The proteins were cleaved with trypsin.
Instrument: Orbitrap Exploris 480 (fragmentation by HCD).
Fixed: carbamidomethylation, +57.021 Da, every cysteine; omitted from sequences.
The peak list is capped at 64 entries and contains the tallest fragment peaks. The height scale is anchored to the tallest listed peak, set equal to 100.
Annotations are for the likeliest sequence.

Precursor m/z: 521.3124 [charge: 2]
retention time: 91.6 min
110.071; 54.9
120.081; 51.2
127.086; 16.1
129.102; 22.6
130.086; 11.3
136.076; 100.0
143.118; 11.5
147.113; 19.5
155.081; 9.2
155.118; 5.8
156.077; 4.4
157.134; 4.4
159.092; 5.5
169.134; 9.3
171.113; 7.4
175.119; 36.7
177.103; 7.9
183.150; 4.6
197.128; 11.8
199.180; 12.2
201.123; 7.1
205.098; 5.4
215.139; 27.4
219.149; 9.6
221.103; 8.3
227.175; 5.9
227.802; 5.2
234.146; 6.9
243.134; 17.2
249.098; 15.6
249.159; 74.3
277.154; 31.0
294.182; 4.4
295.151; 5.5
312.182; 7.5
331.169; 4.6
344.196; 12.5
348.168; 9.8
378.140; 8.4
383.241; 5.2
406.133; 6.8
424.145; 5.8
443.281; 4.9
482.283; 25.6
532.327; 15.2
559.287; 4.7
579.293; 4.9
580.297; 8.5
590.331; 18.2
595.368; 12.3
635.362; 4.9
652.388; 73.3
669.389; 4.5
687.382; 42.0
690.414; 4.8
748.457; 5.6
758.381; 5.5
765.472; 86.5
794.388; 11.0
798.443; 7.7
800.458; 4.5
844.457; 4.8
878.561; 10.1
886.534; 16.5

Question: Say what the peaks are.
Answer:
m/z 175.12: y1 +R
m/z 482.28: y4 +GLH
m/z 595.37: y5 +L
m/z 652.39: y6 +G
m/z 765.47: y7 +L
m/z 383.24: y7 2+
m/z 878.56: y8 +L
m/z 277.15: b2 +YL
m/z 295.15: y2-NH3
m/z 635.36: y6-NH3
m/z 249.16: a2
m/z 143.12: int(LG-CO)
m/z 171.11: int(LG)
m/z 199.18: int(LL-CO)
m/z 227.18: int(LL)
m/z 110.07: immonium H
m/z 136.08: immonium Y

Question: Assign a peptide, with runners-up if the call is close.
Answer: YLLGLGLHR
Probability: 99%
Not ruled out: -

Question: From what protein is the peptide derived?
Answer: Inositol 1,4,5-trisphosphate-gated calcium channel ITPR3 (Itpr3, P70227), residues 1841 to 1849.

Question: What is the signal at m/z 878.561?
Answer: m/z 878.561: y8, the last 8 residues (LLGLGLHR), charge 1+.

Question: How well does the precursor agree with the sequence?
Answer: The mass error is -2.7 ppm, as the calculated m/z is 521.3138.